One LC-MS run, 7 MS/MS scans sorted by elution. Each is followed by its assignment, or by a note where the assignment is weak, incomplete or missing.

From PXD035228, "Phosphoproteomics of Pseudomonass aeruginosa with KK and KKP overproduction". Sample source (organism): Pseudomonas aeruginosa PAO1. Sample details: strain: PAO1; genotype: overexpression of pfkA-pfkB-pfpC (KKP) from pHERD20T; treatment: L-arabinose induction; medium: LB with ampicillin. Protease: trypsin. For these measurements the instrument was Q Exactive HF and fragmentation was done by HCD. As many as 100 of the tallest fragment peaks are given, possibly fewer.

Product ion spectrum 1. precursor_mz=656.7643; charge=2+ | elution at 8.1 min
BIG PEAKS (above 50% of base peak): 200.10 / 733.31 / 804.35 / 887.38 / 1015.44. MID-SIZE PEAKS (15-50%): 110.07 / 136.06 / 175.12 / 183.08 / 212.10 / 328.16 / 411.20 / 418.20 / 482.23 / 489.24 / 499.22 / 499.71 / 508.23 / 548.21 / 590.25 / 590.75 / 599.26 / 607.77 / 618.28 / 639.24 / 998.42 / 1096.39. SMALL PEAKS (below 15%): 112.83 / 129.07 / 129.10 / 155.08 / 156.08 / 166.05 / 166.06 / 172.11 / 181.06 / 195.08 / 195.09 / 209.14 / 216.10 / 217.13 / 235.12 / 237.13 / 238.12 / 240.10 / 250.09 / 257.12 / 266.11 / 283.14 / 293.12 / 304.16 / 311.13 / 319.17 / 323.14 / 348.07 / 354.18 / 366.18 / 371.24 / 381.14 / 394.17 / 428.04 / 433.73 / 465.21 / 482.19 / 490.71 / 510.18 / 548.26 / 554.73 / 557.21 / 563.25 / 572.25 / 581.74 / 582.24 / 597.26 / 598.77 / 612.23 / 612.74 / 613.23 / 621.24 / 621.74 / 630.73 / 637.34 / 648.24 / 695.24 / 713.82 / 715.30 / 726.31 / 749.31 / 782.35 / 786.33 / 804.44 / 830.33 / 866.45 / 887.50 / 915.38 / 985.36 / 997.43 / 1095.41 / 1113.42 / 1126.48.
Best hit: AQQT[+79.9663]ADEANER (secure, 99%)
Mods: phosphorylation on T4
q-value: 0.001
Source protein: Major outer membrane lipoprotein (oprI, P11221)
Position in protein: 62-72
Protein's organism: Pseudomonas aeruginosa
Residues whose order the peaks leave open: none
Labelled peaks: 733.31 is y6, 887.38 is y8-H3PO4, 200.10 is b2, 1015.44 is y9-H3PO4, 804.35 is y7, 618.28 is y5, 607.77 is precursor-H3PO4²⁺, 183.08 is b2-NH3, 489.24 is y4, 548.21 is y9-H2O²⁺, 1096.39 is y9-NH3, 175.12 is y1, 418.20 is y3, 508.23 is y9-H3PO4²⁺, 328.16 is b3, 482.23 is b5-H3PO4, 411.20 is b4-H3PO4, 557.21 is y9²⁺, 985.36 is y8, 311.13 is b3-NH3, 1113.42 is y9, 1095.41 is y9-H2O, 172.11 is a2, 304.16 is y2, 612.74 is y10-H2O²⁺+i, 612.23 is y10-H2O²⁺, 572.25 is y10-H3PO4²⁺, 257.12 is internal-QQ, 695.24 is b6, 621.74 is y10²⁺+i, 621.24 is y10²⁺, 597.26 is b6-H3PO4, 648.24 is precursor-NH3²⁺, 726.31 is b7-H3PO4, 715.30 is y6-H2O, 786.33 is y7-H2O

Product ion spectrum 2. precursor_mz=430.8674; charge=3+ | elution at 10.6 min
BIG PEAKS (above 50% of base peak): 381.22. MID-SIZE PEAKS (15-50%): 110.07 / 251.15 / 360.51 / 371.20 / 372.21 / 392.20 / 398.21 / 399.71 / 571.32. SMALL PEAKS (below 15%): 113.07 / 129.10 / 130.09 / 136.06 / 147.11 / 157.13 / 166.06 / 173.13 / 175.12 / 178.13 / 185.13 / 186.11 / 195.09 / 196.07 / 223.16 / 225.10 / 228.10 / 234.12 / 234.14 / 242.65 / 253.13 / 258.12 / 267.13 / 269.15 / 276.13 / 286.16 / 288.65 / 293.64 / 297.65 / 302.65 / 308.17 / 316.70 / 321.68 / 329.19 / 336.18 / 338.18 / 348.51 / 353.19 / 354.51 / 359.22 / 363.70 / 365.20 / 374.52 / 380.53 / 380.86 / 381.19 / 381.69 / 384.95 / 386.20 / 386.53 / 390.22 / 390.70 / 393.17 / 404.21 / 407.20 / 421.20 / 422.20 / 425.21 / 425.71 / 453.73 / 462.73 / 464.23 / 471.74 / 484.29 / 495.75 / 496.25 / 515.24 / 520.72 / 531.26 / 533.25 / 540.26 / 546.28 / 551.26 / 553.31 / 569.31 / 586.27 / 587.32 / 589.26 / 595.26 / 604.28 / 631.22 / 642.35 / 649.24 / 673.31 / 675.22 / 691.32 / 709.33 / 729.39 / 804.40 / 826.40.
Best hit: LHGSS[+79.9663]SASLHSK (favoured, 80%); LHGS[+79.9663]SSASLHSK (outside chance, 20%)
Source protein: PLD phosphodiesterase domain-containing protein (PA5310, Q9HTP4)
Position in protein: 413-424
Protein's organism: Pseudomonas aeruginosa
Labelled peaks for the leading candidate: 398.21 is precursor-H3PO4³⁺, 571.32 is y5, 251.15 is b2, 110.07 is imm(H), 371.20 is y3, 399.71 is y8-H3PO4²⁺, 484.29 is y4, 286.16 is y5²⁺, 234.14 is y2, 551.26 is b6-H3PO4, 223.16 is a2, 540.26 is y11-H3PO4²⁺, 129.10 is y1-H2O, 642.35 is y6, 147.11 is y1, 338.18 is internal-SLH, 308.17 is b3, 729.39 is y7, 242.65 is y4²⁺, 353.19 is y3-H2O, 393.17 is y11³⁺, 321.68 is y6²⁺, 276.13 is b6-H3PO4²⁺, 709.33 is b8-H3PO4, 464.23 is b5-H3PO4, 186.11 is y3²⁺, 553.31 is y5-H2O, 471.74 is y10-H3PO4²⁺, 649.24 is b6, 425.21 is internal-SLHS, 631.22 is b6-H2O, 520.72 is y10²⁺, 589.26 is y11²⁺, 365.20 is y7²⁺, 130.09 is y1-NH3

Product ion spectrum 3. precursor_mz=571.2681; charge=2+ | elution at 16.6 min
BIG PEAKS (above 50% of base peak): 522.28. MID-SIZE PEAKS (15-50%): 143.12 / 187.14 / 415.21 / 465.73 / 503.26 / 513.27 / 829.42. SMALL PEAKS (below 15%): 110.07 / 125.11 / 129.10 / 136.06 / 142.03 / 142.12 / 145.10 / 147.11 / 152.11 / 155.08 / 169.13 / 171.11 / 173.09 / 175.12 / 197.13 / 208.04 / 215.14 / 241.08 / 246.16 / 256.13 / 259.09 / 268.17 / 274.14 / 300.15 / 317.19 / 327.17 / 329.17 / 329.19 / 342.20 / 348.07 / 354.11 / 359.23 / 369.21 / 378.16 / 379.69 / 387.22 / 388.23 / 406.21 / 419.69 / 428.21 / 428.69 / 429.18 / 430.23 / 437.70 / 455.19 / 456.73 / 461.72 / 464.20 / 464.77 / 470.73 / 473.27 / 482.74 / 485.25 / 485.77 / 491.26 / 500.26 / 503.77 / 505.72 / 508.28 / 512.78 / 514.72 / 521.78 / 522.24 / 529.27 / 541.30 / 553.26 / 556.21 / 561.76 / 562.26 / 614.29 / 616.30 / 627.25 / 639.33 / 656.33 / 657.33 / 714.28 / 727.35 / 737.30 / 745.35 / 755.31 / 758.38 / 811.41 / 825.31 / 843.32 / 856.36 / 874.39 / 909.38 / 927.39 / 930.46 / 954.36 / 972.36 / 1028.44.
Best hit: unknown

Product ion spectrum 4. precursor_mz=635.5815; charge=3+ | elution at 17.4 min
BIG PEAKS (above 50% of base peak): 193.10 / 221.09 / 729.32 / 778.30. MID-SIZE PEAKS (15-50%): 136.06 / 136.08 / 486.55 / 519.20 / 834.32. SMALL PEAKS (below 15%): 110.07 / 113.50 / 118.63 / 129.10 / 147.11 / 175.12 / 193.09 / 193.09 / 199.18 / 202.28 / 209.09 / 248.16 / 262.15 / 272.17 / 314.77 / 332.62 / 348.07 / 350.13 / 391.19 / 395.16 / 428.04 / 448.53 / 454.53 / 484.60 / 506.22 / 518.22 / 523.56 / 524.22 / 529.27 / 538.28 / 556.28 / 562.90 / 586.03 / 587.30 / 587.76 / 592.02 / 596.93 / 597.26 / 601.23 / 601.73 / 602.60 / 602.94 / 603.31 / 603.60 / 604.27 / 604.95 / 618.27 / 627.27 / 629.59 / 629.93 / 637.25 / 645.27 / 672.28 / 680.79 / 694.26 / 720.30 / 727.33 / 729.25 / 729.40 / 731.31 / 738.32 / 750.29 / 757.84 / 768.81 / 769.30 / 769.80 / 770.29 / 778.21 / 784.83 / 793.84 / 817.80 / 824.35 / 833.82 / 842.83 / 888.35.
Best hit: GYEPADARQS[+79.9663]DEDESR (secure, 99%)
Mods: phosphorylation on S10
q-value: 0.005
Source protein: DNA-directed RNA polymerase subunit alpha (rpoA, O52760)
Position in protein: 150-165
Protein's organism: Pseudomonas aeruginosa
Residues whose order the peaks leave open: G1-Y2, P4-A5, D6-A7, R8-S10, D11-E12
Labelled peaks: 193.10 is a2, 778.30 is y13²⁺, 729.32 is y13-H3PO4²⁺, 221.09 is b2, 519.20 is y13³⁺, 136.08 is imm(Y), 834.32 is y14-H2O²⁺+i, 793.84 is y14-H3PO4²⁺, 694.26 is y11²⁺, 833.82 is y14-H2O²⁺, 680.79 is y12-H3PO4²⁺, 587.76 is y10-H3PO4²⁺, 350.13 is b3, 769.80 is y13-H2O²⁺+i, 769.30 is y13-H2O²⁺, 842.83 is y14²⁺, 645.27 is y11-H3PO4²⁺, 175.12 is y1, 262.15 is y2, 391.19 is y3, 506.22 is y4, 750.29 is y6, 601.23 is y9²⁺

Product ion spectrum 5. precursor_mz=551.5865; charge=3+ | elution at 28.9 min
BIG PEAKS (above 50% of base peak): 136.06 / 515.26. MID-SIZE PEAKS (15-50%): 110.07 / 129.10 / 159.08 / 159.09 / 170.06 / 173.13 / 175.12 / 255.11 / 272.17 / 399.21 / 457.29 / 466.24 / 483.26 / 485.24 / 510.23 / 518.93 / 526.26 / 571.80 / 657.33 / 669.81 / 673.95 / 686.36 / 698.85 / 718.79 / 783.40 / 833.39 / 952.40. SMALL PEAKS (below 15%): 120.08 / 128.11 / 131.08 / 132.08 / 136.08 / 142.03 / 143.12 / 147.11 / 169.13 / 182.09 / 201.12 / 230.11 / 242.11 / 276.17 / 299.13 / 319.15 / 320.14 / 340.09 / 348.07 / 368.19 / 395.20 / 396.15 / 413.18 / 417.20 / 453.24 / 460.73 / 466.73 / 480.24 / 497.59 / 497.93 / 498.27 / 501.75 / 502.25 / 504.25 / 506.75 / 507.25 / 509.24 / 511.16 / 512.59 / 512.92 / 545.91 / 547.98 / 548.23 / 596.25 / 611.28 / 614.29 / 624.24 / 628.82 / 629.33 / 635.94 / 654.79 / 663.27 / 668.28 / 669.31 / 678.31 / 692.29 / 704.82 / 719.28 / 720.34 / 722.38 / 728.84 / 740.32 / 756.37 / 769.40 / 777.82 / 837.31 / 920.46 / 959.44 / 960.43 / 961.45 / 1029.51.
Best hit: TGT[+79.9663]GNLPVM[+15.9949]NDGKPR (probable, 90%); T[+79.9663]GTGNLPVM[+15.9949]NDGKPR (outside chance, 10%)
Mods: phosphorylation on T3 and oxidation on M9
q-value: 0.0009
Source protein: Porin D (oprD, P32722)
Position in protein: 103-117
Protein's organism: Pseudomonas aeruginosa
Residues whose order the peaks leave open: T1-G2, N10-D11, G12-K13
Labelled peaks for the leading candidate: 515.26 is y9²⁺, 518.93 is precursor-H3PO4³⁺, 571.80 is y10²⁺, 175.12 is y1, 686.36 is y6, 159.08 is b2, 483.26 is y9-CH4SO²⁺, 657.33 is y12²⁺, 698.85 is y13-H3PO4²⁺, 526.26 is b6-H3PO4, 272.17 is y2, 457.29 is y4, 833.39 is y7, 1029.51 is y9, 131.08 is a2, 417.20 is y7²⁺, 722.38 is b8-H3PO4, 769.40 is y7-CH4SO, 413.18 is b5-H3PO4, 624.24 is b6, 340.09 is b3, 299.13 is b4-H3PO4, 545.91 is precursor-NH3³⁺, 511.16 is b5, 242.11 is b3-H3PO4, 629.33 is y11²⁺+i, 596.25 is a6, 466.73 is y8²⁺, 628.82 is y11²⁺, 506.75 is y9-NH3²⁺

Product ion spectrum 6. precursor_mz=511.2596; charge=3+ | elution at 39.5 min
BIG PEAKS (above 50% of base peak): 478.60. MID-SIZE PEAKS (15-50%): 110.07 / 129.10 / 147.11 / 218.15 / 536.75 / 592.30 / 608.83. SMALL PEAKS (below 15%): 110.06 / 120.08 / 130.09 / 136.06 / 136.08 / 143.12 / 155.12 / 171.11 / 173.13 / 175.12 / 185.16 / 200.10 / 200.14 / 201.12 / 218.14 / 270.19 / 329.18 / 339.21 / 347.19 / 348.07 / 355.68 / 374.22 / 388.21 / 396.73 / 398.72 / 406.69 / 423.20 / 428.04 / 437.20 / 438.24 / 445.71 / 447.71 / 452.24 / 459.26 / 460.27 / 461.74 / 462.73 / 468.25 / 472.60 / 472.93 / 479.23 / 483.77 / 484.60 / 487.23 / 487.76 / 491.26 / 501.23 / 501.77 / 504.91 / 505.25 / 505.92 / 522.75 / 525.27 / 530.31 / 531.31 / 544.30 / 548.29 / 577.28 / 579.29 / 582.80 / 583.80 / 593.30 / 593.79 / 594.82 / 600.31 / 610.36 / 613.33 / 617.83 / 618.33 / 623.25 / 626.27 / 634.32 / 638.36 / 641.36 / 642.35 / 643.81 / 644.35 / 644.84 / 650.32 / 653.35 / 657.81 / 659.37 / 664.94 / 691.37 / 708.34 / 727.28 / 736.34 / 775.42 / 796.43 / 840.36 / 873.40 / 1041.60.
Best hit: RLS[+79.9663]EGLHQAIEAK (secure, 99%)
Mods: phosphorylation on S3
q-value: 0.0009
Source protein: Protein translocase subunit SecA (secA, Q9LCT3)
Position in protein: 348-360
Protein's organism: Pseudomonas aeruginosa
Residues whose order the peaks leave open: R1-L2
Labelled peaks: 478.60 is precursor-H3PO4³⁺, 218.15 is y2, 129.10 is y1-H2O, 110.07 is imm(H), 608.83 is b11-H3PO4²⁺, 536.75 is b9²⁺, 147.11 is y1, 638.36 is b6-H3PO4, 657.81 is b11²⁺, 487.76 is b9-H3PO4²⁺, 659.37 is y6, 501.23 is b8²⁺, 452.24 is b8-H3PO4²⁺, 130.09 is y1-NH3, 531.31 is y5, 398.72 is y7²⁺, 388.21 is b7-H3PO4²⁺, 437.20 is b7²⁺, 544.30 is b10-H3PO4²⁺, 736.34 is b6, 644.35 is b12-H3PO4²⁺, 775.42 is b7-H3PO4, 468.25 is b4-H3PO4, 642.35 is y6-NH3, 200.14 is y2-H2O, 483.77 is y9²⁺, 796.43 is y7, 505.25 is precursor-H2O³⁺, 329.18 is y3-H2O, 873.40 is b7, 347.19 is y3, 201.12 is y2-NH3, 525.27 is b5-H3PO4, 339.21 is b3-H3PO4, 460.27 is y4, 623.25 is b5, 708.34 is a6, 143.12 is internal-GL-CO, 270.19 is b2, 641.36 is y6-H2O, 582.80 is y11-H3PO4²⁺, 171.11 is internal-GL, 200.10 is internal-QA, 548.29 is y10²⁺

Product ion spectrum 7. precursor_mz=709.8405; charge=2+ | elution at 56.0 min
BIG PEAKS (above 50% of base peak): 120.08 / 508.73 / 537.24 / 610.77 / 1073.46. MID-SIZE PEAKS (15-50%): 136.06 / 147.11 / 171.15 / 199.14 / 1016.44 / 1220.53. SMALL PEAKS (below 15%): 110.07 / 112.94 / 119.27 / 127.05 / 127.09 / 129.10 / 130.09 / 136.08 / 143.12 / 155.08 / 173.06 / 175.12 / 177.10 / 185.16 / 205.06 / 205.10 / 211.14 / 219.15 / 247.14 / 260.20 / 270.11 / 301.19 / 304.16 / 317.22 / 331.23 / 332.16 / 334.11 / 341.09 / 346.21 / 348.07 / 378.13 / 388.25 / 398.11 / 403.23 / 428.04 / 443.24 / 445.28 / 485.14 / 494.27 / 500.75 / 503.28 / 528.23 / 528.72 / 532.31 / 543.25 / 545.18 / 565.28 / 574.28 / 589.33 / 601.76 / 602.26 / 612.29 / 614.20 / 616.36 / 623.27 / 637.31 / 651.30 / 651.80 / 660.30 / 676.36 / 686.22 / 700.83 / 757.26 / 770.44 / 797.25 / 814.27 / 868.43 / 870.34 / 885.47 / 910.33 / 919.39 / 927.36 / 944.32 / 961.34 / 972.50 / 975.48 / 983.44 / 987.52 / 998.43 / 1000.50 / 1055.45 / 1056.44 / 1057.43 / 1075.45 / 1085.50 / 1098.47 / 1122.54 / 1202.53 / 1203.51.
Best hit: VVFGPY[+79.9663]SGSNAIK (secure, 99%)
Mods: phosphorylation on Y6
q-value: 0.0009
Source protein: Co-chaperonin GroES (groES, P30720)
Position in protein: 65-77
Protein's organism: Pseudomonas aeruginosa
Residues whose order the peaks leave open: none
Labelled peaks: 508.73 is y9²⁺, 537.24 is y10²⁺, 610.77 is y11²⁺, 1073.46 is y10, 120.08 is imm(F), 171.15 is a2, 199.14 is b2, 1016.44 is y9, 1220.53 is y11, 147.11 is y1, 130.09 is y1-NH3, 660.30 is y12²⁺, 676.36 is y7, 129.10 is y1-H2O, 589.33 is y6, 919.39 is y8, 346.21 is b3, 260.20 is y2, 651.80 is y12-H2O²⁺+i, 136.08 is imm(Y), 205.10 is internal-FG, 403.23 is b4, 304.16 is internal-VFG, 651.30 is y12-H2O²⁺, 398.11 is internal-GPY[+79.9663], 1056.44 is y10-NH3, 219.15 is internal-VF-CO, 341.09 is internal-PY[+79.9663], 1055.45 is y10-H2O, 545.18 is internal-FGPY[+79.9663], 177.10 is internal-FG-CO, 998.43 is y9-H2O, 247.14 is internal-VF, 155.08 is internal-GP, 1203.51 is y11-NH3, 602.26 is y11-NH3²⁺, 127.09 is internal-GP-CO, 445.28 is y4, 532.31 is y5, 331.23 is y3, 485.14 is internal-GPY[+79.9663]S, 528.72 is y10-NH3²⁺, 700.83 is precursor-H2O²⁺, 601.76 is y11-H2O²⁺, 1202.53 is y11-H2O, 528.23 is y10-H2O²⁺, 686.22 is internal-PY[+79.9663]SGSN